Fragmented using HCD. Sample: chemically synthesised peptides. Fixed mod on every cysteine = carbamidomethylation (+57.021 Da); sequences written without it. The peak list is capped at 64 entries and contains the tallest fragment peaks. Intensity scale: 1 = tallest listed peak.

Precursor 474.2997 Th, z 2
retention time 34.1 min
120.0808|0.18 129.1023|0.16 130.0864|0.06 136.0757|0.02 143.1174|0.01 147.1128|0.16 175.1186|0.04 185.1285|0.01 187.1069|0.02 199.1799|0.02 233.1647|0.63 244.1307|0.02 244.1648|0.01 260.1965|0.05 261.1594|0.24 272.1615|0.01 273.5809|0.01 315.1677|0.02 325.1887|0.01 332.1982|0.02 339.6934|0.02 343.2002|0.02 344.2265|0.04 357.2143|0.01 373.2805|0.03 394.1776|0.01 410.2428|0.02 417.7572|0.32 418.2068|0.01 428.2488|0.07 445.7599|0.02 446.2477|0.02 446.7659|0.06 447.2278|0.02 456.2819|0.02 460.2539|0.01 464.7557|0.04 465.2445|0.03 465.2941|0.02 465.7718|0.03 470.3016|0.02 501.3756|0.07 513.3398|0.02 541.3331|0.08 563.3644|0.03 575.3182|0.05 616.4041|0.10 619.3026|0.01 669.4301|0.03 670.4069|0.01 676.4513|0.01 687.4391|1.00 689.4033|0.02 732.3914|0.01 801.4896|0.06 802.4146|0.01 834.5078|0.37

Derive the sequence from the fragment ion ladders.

The neutral mass of the precursor (m/z 474.2997, 2+) is 946.585 Da.

We read the y series from the C-terminus, starting from water plus a proton (19.018):
y1 147.1128: +128.0950 = K
y2 260.1965: +113.0837 = L/I
y3 373.2805: +113.0840 = L/I
y4 501.3756: +128.0951 = K
y5 616.4041: +115.0285 = D
y6 687.4391: +71.0350 = A
y7 834.5078: +147.0687 = F
MH+ - last y ion: 113.08 = L/I

b ions read from the N-terminal end; the starting point is a proton (1.007):
b2 261.1594: +260.1521 = possibly F + L/I
b3 332.1982: +71.0388 = A
b4 447.2278: +115.0296 = D
b5 575.3182: +128.0904 = K
b7 801.4896: +226.1714 = maybe L/I + L/I
From: last b ion; to: whole peptide (MH+ - H2O); difference: 128.09 = K

For the matched peptide, LFADKILK, the calculated mass is 946.585 Da. The mass differences alone cannot distinguish L from I.

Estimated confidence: 99%
Ion assignments:
y1+ 147.1128
y2+ 260.1965
y3+ 373.2805
y4+ 501.3756
y5+ 616.4041
y6+ 687.4391
y6++ 344.2265
y7+ 834.5078
y7++ 417.7572
b2+ 261.1594
b3+ 332.1982
b4+ 447.2278
b5+ 575.3182
b7+ 801.4896
y1-H2O+ 129.1023
y1-NH3+ 130.0864
y6-H2O+ 669.4301
y6-NH3+ 670.4069
a2+ 233.1647
precursor-H2O++ 465.2941
int. DK 244.1307
int. ADK 315.1677
int. DKI 357.2143
int. ADKI 428.2488
imm. F 120.0808